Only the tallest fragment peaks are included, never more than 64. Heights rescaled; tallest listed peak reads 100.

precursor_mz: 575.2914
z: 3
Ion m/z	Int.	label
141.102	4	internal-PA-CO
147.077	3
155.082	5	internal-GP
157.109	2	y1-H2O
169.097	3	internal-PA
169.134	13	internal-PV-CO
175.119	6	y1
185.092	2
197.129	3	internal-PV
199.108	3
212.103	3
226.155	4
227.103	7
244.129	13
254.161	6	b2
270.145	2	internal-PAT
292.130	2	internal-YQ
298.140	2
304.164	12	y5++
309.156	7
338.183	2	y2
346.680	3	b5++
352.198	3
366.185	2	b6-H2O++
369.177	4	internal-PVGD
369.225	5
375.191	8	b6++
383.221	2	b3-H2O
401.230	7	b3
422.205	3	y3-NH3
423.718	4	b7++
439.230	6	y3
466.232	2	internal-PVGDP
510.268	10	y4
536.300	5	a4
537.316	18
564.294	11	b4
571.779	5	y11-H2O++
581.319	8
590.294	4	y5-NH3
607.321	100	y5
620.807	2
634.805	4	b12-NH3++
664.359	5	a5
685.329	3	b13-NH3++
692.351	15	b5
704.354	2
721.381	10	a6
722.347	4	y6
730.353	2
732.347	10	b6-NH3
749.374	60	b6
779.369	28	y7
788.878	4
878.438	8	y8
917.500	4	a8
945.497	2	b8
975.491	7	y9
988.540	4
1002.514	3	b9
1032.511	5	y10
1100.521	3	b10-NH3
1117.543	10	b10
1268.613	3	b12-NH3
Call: RPFYQGPVGDPATYR
Conf.: firm, 99%
Modified residues: none; Elemental formula: C79H114N22O22; Intensity explained: 82%; Bonds covered: 13 of 14; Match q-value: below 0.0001; From protein: Matrix metalloproteinase-25 (Mmp25, Q3U435); Residues: 306-320; Residues whose order the peaks leave open: R1-P2

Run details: A protease was not used on the sample before the peptides were measured. MS instrument: Q Exactive.